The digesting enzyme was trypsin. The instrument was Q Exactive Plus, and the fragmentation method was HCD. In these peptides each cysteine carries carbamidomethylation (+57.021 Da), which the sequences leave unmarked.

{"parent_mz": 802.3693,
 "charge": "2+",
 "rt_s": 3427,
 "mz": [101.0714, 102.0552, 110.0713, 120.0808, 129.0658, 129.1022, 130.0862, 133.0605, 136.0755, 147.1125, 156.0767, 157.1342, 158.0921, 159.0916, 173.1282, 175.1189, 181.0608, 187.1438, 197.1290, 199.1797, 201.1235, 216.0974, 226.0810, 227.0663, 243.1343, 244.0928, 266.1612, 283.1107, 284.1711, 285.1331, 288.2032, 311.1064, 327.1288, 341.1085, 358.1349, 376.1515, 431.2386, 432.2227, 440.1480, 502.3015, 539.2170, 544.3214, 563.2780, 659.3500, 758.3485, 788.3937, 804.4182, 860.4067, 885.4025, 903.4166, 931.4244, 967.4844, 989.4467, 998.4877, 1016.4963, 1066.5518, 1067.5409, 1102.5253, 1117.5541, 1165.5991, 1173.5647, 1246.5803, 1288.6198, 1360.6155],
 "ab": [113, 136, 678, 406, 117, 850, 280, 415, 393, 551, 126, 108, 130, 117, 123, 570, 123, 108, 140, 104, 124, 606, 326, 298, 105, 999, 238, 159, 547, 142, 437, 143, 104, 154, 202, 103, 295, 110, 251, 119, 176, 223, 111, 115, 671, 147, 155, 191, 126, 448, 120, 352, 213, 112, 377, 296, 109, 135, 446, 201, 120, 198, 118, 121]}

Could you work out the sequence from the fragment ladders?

In neutral form, the 2+ precursor at m/z 802.3693 has a mass of 1602.724 Da.

y series, C-terminal residue first, counted from water plus a proton (19.018):
y1 147.1125: +128.0947 = K
y2 284.1711: +137.0586 = H
y3 431.2386: +147.0675 = F
y4 544.3214: +113.0828 = L/I
y5 659.3500: +115.0286 = D
y6 788.3937: +129.0437 = E
y7 903.4166: +115.0229 = D
y8 1016.4963: +113.0797 = L/I
y9 1117.5541: +101.0578 = T
y10 1246.5803: +129.0262 = E
y11 1360.6155: +114.0352 = N
MH+ - last y ion: 243.12 = a gap (could be D + K, or G + W, or R + S, in either order)

b-ion series, N-terminus onward, starting at 1.007 (a proton):
b2 244.0928: +243.0855 = a gap (could be D + Q, or E + N, or G + W, in either order)
b3 358.1349: +114.0421 = N

Combined: [243.0855]NETLDEDLFHK. These steps give only the mass of each gap. L is written for L/I.

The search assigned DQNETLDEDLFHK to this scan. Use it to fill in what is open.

DQ accounts for the 243.0855 gap (calc. 243.086).
Whole peptide: calculated 1602.716 Da, measured 1602.724.

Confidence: 99%
Peak identities: 101.0714 -> Imm-Q; 102.0552 -> Imm-E; 110.0713 -> Imm-H; 120.0808 -> Imm-F; 129.1022 -> y(1)-H2O; 130.0862 -> y(1)-NH3; 147.1125 -> y(1); 216.0974 -> a(2); 226.0810 -> b(2)-H2O; 227.0663 -> b(2)-NH3; 244.0928 -> b(2); 266.1612 -> y(2)-H2O; 284.1711 -> y(2); 285.1331 -> int. FH; 341.1085 -> b(3)-NH3; 358.1349 -> b(3); 431.2386 -> y(3); 544.3214 -> y(4); 659.3500 -> y(5); 788.3937 -> y(6); 885.4025 -> y(7)-H2O; 903.4166 -> y(7); 998.4877 -> y(8)-H2O; 1016.4963 -> y(8); 1117.5541 -> y(9); 1246.5803 -> y(10); 1360.6155 -> y(11)